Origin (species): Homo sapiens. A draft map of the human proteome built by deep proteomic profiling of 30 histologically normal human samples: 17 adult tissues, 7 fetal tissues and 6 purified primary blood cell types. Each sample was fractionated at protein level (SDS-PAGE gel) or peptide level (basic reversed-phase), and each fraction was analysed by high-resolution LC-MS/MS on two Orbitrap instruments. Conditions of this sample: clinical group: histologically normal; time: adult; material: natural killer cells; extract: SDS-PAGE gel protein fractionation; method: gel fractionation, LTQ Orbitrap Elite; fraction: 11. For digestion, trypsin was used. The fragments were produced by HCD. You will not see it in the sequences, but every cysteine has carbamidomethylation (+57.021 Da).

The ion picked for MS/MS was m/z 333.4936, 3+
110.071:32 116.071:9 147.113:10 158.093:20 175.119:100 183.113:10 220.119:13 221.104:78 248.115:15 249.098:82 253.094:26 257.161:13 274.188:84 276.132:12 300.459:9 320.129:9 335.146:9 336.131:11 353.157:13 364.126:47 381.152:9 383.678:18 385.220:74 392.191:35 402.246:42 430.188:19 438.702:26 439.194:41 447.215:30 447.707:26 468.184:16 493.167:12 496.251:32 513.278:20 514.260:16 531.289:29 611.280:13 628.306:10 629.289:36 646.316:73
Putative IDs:
- SQHDEQVR (confidence 0.99)
Molecular formula: C39H63N15O16
Matched intensity: 63%
Protein: Lamin-B2 (LMNB2, Q03252)
Protein positions: 265-272
Species: Homo sapiens
Precursor neutral mass: 997.459 Da
Order taken from the database: S1-Q2
Labelled peaks:
- imm(H), 110.07
- y1-NH3, 158.09
- y1, 175.12
- int. HD, 253.09
- y2-NH3, 257.16
- y2, 274.19
- b3-H2O, 335.15
- b3-NH3, 336.13
- b3, 353.16
- int. QHD, 381.15
- y6-NH3^2+, 383.68
- y3-NH3, 385.22
- y6^2+, 392.19
- y3, 402.25
- y7-H2O^2+, 447.22
- y7-NH3^2+, 447.71
- b4, 468.18
- y4-H2O, 513.28
- y4-NH3, 514.26
- y4, 531.29
- y5-H2O, 628.31
- y5-NH3, 629.29
- y5, 646.32